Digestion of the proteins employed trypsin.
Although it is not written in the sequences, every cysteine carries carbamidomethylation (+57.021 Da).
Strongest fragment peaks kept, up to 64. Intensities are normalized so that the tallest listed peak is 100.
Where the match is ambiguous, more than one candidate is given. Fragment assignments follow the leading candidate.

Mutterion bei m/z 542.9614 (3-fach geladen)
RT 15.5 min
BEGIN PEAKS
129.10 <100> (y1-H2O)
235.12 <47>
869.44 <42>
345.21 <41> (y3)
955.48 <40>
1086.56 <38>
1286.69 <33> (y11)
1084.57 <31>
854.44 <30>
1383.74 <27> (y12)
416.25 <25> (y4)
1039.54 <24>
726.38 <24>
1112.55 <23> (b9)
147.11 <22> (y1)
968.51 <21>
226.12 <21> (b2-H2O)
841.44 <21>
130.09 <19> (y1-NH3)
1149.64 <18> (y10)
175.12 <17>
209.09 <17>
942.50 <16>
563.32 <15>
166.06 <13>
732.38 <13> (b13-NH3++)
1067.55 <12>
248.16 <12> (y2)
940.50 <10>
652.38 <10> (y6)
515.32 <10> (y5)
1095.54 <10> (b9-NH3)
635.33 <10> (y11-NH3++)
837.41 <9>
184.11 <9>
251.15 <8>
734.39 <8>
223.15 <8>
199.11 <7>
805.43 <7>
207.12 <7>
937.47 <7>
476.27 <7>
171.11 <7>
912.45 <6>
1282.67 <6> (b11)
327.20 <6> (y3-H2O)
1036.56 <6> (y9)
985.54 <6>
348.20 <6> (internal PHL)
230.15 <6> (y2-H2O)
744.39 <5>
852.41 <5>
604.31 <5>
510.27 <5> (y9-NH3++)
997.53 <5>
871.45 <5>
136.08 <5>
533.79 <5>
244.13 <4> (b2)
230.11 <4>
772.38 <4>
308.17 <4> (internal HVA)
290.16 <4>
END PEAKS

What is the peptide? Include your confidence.
#1 DKPHLQQQHVAPTK (prob. 0.99)

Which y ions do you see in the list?
y1, y2, y3, y4, y5, y6, y9, y10, y11 and y12.

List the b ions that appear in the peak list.
b2, b9 and b11.

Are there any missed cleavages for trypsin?
None.